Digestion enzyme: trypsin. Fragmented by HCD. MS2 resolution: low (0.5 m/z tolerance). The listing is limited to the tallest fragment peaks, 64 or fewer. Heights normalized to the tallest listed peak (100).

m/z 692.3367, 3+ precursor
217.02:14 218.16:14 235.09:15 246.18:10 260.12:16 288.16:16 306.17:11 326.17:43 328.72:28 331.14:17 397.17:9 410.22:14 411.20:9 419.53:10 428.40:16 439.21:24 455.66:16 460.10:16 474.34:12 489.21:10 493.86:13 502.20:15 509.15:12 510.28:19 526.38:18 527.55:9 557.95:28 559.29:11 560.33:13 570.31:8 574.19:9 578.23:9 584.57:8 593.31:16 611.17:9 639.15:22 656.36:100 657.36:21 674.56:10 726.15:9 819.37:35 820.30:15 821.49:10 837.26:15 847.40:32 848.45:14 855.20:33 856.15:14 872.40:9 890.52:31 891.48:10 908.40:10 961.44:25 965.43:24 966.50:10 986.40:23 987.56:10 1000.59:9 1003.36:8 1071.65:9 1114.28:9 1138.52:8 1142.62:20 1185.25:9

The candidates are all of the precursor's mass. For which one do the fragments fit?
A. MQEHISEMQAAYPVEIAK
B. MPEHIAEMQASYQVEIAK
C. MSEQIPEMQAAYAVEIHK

It is A, MQEHISEMQAAYPVEIAK. Per candidate, the matched b and y ions number 26 for A, 7 for B and 3 for C.

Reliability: 0.99
Ions assigned:
656.36 → y6
819.37 → y7
855.20 → b7
890.52 → y8
328.72 → y6^2
557.95 → b9^2
961.44 → y9
986.40 → b8
639.15 → b5
657.36 → y6 iso1
331.14 → y3
593.31 → b10^2
260.12 → b2
460.10 → y4
428.40 → b7^2
837.26 → b7-H2O
820.30 → y7 iso1
410.22 → y7^2
856.15 → b7 iso1
218.16 → y2
493.86 → b8^2
509.15 → b4-NH3
559.29 → y5
908.40 → y16^2
987.56 → b8 iso1
891.48 → y8 iso1
1114.28 → b9
872.40 → y8-H2O
611.17 → y11^2 or a5
726.15 → b6
1185.25 → b10